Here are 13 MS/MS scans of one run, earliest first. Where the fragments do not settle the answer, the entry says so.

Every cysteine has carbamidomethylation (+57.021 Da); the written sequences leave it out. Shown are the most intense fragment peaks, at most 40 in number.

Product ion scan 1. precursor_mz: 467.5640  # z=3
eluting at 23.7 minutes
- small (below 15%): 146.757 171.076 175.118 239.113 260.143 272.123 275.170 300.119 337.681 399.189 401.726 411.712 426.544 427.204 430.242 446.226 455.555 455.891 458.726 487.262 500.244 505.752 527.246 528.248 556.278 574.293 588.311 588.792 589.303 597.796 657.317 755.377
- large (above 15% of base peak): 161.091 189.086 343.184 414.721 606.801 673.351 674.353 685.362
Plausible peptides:
1) STTTSTHPTGPASR 0.99
Mods: none
Monoisotopic mass: 1399.6692 Da
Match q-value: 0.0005
Residues the ladder does not order: S5-T6, P11-S13
Interpreted peaks: 161.091: a2, 171.076: b2-18, 175.118: y1, 189.086: b2, 239.113: int TH, 272.123: b3-18, 343.184: y7(2+), 411.712: y8(2+), 430.242: y4, 487.262: y5, 505.752: y10(2+), 556.278: y11(2+), 588.311: y6, 597.796: y12-18(2+), 606.801: y12(2+), 657.317: y13(2+), 685.362: y7

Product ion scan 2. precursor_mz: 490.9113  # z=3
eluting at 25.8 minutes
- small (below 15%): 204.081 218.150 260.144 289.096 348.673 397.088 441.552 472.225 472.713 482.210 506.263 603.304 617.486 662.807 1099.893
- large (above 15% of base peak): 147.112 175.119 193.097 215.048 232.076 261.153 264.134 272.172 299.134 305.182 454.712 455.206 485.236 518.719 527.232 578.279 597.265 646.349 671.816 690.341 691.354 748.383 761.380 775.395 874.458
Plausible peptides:
1) KSEDHVENNLSAK 0.99
Mods: none
Monoisotopic mass: 1469.7110 Da
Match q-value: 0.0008
Residues the ladder does not order: S2-D4
Interpreted peaks: 147.112: y1, 218.150: y2, 299.134: b5(2+), 305.182: y3, 348.673: b6(2+), 485.236: prec-17(3+), 506.263: y9(2+), 518.719: b9-17(2+), 527.232: b9(2+), 597.265: b5, 646.349: y6, 662.807: b12(2+), 671.816: y12(2+), 775.395: y7, 874.458: y8

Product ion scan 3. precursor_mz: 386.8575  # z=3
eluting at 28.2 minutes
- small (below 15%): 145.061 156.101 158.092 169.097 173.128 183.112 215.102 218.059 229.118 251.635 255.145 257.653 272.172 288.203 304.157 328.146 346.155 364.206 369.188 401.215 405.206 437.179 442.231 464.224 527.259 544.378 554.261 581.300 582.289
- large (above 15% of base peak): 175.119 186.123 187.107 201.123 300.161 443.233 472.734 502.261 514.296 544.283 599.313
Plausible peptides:
1) DVCGKPPTER 0.99
Mods: only the fixed ones
Monoisotopic mass: 1157.5499 Da
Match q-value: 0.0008
Residues the ladder does not order: D1-V2, C3-G4
Interpreted peaks: 158.092: y1-17, 175.119: y1, 186.123: int GK, 187.107: a2, 215.102: b2, 218.059: int CG, 251.635: y4(2+), 300.161: y5(2+), 304.157: y2, 346.155: int CGK, 364.206: y6(2+), 405.206: y3, 464.224: y8-17(2+), 472.734: y8(2+), 502.261: y4, 581.300: y5-18, 582.289: y5-17, 599.313: y5

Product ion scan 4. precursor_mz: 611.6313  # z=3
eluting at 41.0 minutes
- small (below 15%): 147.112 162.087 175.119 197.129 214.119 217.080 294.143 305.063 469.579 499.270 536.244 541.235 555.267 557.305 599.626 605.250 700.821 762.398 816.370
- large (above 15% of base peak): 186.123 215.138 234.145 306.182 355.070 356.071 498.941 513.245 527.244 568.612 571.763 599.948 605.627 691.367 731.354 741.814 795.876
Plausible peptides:
1) ELEEYRNHAAADTVSK 0.90
Mods: none
Monoisotopic mass: 1831.8701 Da
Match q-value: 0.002
Residues the ladder does not order: E4-H8, A10-V14
Interpreted peaks: 147.112: y1, 214.119: int AAA, 215.138: a2, 217.080: int DT, 234.145: y2, 527.244: b8-18(2+), 536.244: b8(2+), 568.612: y15(3+), 571.763: b9(2+), 605.627: prec-18(3+), 691.367: y7, 731.354: y13(2+), 762.398: y8, 795.876: y14(2+)

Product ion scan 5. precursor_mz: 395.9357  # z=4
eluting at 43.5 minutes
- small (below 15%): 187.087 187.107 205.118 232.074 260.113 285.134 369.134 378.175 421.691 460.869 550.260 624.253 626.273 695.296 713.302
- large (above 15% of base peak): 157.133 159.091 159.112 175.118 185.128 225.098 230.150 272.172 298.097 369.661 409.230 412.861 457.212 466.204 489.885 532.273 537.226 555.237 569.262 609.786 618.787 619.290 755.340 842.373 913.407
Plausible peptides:
1) LACHSVASWCHPR 0.99
Mods: only the fixed ones
Monoisotopic mass: 1579.7136 Da
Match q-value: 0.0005
Residues the ladder does not order: S5-V6
Interpreted peaks: 157.133: a2, 159.091: imm(W), 159.112: int SV-28, 175.118: y1, 185.128: b2, 187.107: int SV, 205.118: y3(2+), 225.098: int HS, 232.074: int AC, 272.172: y2, 298.097: int CH, 369.134: int ACH, 369.661: y5-17(2+), 378.175: y5(2+), 409.230: y3, 412.861: y10(3+), 421.691: y6(2+), 457.212: y7(2+), 466.204: y11(3+), 489.885: y12(3+), 550.260: y9(2+), 569.262: y4, 609.786: y10-18(2+), 618.787: y10(2+), 619.290: y10(2+) iso1, 755.340: y5, 842.373: y6, 913.407: y7

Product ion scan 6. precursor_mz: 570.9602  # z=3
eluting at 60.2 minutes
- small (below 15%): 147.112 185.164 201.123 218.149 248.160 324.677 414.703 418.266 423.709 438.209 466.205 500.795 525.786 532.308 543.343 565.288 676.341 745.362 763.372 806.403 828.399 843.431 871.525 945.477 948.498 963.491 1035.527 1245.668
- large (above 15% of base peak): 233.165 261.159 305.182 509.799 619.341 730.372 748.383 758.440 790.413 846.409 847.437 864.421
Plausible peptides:
1) VNDHPISTVESNLSAK 0.99
Mods: none
Monoisotopic mass: 1709.8584 Da
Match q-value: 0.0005
Residues the ladder does not order: N2-H4, P5-I6
Interpreted peaks: 147.112: y1, 201.123: y2-17, 218.149: y2, 305.182: y3, 418.266: y4, 423.709: b8-18(2+), 438.209: a4, 466.205: b4, 532.308: y5, 565.288: prec-17(3+), 619.341: y6, 676.341: b6, 730.372: y7-18, 745.362: b7-18, 748.383: y7, 763.372: b7, 806.403: y15(2+), 846.409: b8-18, 864.421: b8, 945.477: b9-18, 948.498: y9, 963.491: b9, 1035.527: y10, 1245.668: y12

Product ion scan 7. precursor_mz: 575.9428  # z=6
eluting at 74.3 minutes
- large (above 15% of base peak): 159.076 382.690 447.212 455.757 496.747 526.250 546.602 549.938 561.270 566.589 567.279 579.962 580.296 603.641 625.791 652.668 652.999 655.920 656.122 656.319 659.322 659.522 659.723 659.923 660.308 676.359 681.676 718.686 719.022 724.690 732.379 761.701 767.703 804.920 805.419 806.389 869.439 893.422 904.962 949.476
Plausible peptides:
1) SAPLSHNSQEVEESFAEEEFRHPTVHSIEK 0.90
Mods: none
Monoisotopic mass: 3449.6124 Da
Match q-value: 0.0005
Residues the ladder does not order: S1-A2, P3-E10, E18-H22, P23-K30
Interpreted peaks: 159.076: b2, 455.757: y8(2+), 526.250: b10(2+), 579.962: y14(3+), 580.296: y14(3+) iso1, 603.641: y15(3+), 652.668: y16(3+), 652.999: y16(3+) iso1, 681.676: y17(3+), 724.690: y18(3+), 767.703: y19(3+), 804.920: y13(2+), 805.419: y13(2+) iso1, 869.439: y14(2+), 904.962: y15(2+)

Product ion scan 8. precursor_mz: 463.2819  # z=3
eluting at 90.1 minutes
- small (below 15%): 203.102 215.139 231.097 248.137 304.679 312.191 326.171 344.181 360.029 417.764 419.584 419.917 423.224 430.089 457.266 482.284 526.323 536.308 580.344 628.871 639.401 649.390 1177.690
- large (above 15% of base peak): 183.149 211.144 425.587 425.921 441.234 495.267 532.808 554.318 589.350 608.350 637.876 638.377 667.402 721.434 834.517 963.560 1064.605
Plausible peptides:
1) TPLLELLNPLHK 0.65
2) TPLLLELNPLHK 0.05
3) another sequence or form 0.30
Interpreted peaks (best match): 304.679: y5(2+), 312.191: b3, 417.764: y7(2+), 482.284: y8(2+), 526.323: a5, 536.308: b5-18, 554.318: b5, 608.350: y5, 649.390: b6-18, 667.402: b6, 721.434: y6, 834.517: y7, 963.560: y8

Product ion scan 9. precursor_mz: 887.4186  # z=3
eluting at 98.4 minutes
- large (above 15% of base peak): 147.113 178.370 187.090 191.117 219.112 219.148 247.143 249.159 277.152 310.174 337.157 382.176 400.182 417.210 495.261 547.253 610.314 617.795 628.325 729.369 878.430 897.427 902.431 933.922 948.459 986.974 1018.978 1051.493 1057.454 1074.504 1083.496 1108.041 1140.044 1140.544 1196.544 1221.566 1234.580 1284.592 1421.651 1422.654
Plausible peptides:
1) AFYIEGLNLM[Oxidation]AHNLCSGTDNIYK 0.99
Mods: oxidation on M10
Monoisotopic mass: 2659.2411 Da
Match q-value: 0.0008
Residues the ladder does not order: A1-F2, G6-L7, N8-A11, N13-L14, S16-I21
Interpreted peaks: 147.113: y1, 191.117: a2, 219.112: b2, 249.159: int YI-28, 277.152: int YI, 310.174: y2, 382.176: b3, 495.261: b4, 897.427: y8, 933.922: y16(2+), 986.974: y18-64(2+), 1018.978: y18(2+), 1051.493: y19-64(2+), 1057.454: y9, 1074.504: y19-18(2+), 1083.496: y19(2+), 1108.041: y20-64(2+), 1140.044: y20(2+), 1140.544: y20(2+) iso1, 1221.566: y21(2+), 1284.592: y11, 1421.651: y12, 1422.654: y12 iso1

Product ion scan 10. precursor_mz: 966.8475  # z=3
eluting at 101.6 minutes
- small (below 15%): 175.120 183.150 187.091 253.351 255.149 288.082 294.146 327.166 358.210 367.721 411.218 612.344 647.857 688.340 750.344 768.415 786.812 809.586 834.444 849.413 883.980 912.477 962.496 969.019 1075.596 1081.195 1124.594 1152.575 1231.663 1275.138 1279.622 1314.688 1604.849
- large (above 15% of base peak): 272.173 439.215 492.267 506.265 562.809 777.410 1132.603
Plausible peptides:
1) MVAHPLQPHLVATGTNVGIIVSEFDPR 0.99
Mods: none
Monoisotopic mass: 2897.5222 Da
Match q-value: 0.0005
Residues the ladder does not order: M1-H4, P5-Q7, P8-H9, T13-N16, S22-D25
Interpreted peaks: 175.120: y1, 255.149: y2-17, 272.173: y2, 411.218: a4, 439.215: b4, 506.265: b9(2+), 562.809: b10(2+), 612.344: b11(2+), 647.857: b12(2+), 750.344: y6, 768.415: b15-18(2+), 777.410: b7, 834.444: b16(2+), 849.413: y7, 883.980: b17(2+), 912.477: b18(2+), 962.496: y8, 969.019: b19(2+), 1075.596: y9, 1124.594: b10, 1132.603: y10, 1231.663: y11, 1604.849: y15

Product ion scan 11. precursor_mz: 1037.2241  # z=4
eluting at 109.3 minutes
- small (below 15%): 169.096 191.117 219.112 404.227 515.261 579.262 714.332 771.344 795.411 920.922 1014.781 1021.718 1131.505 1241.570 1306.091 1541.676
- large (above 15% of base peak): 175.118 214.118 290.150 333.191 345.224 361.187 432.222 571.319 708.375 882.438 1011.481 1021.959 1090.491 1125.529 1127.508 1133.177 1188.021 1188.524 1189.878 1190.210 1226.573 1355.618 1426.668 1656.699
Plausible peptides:
1) AAAFAM[Oxidation]GLQDIDESVHVNAFSDALDDAETNESSHPEGIR 0.99
Mods: oxidation on M6
Monoisotopic mass: 4144.8556 Da
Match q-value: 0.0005
Residues the ladder does not order: G7-L8, D10-V15, H16-V17, N18-F20, S21-D22, A23-L24, P35-E36, G37-I38
Interpreted peaks: 175.118: y1, 191.117: int AF-28, 214.118: b3, 219.112: int AF, 290.150: int AAF, 333.191: a4, 345.224: y3, 361.187: b4, 404.227: a5, 432.222: b5, 515.261: b6-64, 571.319: y5, 579.262: b6, 708.375: y6, 771.344: y14(2+), 795.411: y7, 882.438: y8, 920.922: y17(2+), 1011.481: y9, 1021.959: y19(2+), 1090.491: y30(3+), 1125.529: y10, 1133.177: y31(3+), 1188.021: y22(2+), 1188.524: y22(2+) iso1, 1189.878: y33(3+), 1190.210: y33(3+) iso1, 1226.573: y11, 1306.091: y24(2+), 1355.618: y12, 1426.668: y13, 1541.676: y14, 1656.699: y15

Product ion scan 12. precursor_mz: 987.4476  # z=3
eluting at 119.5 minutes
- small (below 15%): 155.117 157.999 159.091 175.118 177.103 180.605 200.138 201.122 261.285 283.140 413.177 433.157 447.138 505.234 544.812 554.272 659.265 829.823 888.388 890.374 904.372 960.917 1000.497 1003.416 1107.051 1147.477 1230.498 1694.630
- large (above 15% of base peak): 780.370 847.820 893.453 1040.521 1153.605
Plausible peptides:
1) SSTHPSSGFDGSTSEDDILFLPETMFR 0.90
Mods: none
Monoisotopic mass: 2959.3182 Da
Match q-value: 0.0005
Residues the ladder does not order: S1-H4, P5-F9, G11-S12, T13-D17, P22-E23, T24-F26
Interpreted peaks: 175.118: y1, 413.177: b4, 433.157: int TSED, 447.138: int SEDD, 554.272: y4, 659.265: b14-18(2+), 780.370: y6, 847.820: b17(2+), 888.388: b9, 893.453: y7, 904.372: b18(2+), 960.917: b19(2+), 1003.416: b10, 1040.521: y8, 1147.477: b12, 1153.605: y9, 1230.498: b13-18, 1694.630: b17

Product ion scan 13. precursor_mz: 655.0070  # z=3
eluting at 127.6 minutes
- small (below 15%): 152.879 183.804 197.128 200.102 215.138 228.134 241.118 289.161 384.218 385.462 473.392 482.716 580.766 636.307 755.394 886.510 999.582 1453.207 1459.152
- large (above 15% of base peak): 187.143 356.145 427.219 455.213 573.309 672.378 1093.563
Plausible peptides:
1) NETFQCLALTLVGNIGGR 0.90
Mods: only the fixed ones
Monoisotopic mass: 1961.9993 Da
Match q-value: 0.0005
Residues the ladder does not order: N1-L9, T10-L11, G13-I15, G16-R18
Interpreted peaks: 228.134: int IGG, 289.161: y3, 573.309: y6, 672.378: y7, 886.510: y9

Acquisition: Derived from Arabidopsis thaliana. Digestion of the proteins employed trypsin.